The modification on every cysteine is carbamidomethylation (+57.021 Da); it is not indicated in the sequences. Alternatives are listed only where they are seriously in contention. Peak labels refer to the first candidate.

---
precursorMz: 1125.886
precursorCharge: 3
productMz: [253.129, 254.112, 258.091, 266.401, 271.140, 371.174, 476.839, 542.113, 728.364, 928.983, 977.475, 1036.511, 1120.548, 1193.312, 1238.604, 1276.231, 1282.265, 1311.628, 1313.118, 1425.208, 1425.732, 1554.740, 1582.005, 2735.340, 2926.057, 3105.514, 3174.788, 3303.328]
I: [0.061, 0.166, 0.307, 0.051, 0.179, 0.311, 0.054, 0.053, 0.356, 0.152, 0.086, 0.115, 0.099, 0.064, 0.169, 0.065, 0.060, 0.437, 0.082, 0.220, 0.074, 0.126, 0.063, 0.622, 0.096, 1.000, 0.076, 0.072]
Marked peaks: b3-H2O = 253.129 | b3-NH3 = 254.112 | PC internal = 258.091 | b3 = 271.140 | PCI internal = 371.174 | y6 = 728.364 | y19-NH3^2+ = 977.475 | b23^2+ = 1238.604 | y24^2+ = 1311.628 | b26 = 2735.340 | y28 = 3105.514
Match: QAAPCIIFFDEIDAIAPVRGGSFGDSHVTER
Probability correct: 60%
Could also be: other (40%)
Observed mass: 3374.636 Da

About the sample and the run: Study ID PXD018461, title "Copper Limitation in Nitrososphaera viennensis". The material is from Nitrososphaera viennensis EN76. The study examines how the soil ammonia-oxidizing archaeon Nitrososphaera viennensis responds to copper limitation induced by the chelator TETA. Transcriptomics compared copper-limited and copper-replete cultures. Proteomics covered only two copper-limited cultures harvested on day 13, with no control proteomes. The sample: strain: EN76; material: cells; treatment: copper limitation (TETA chelator); time: 13 days; extract: TRIzol protein extract. Digestion: trypsin. Measured on Q Exactive Plus. Charge deconvolution was applied to those fragments whose charge was readable.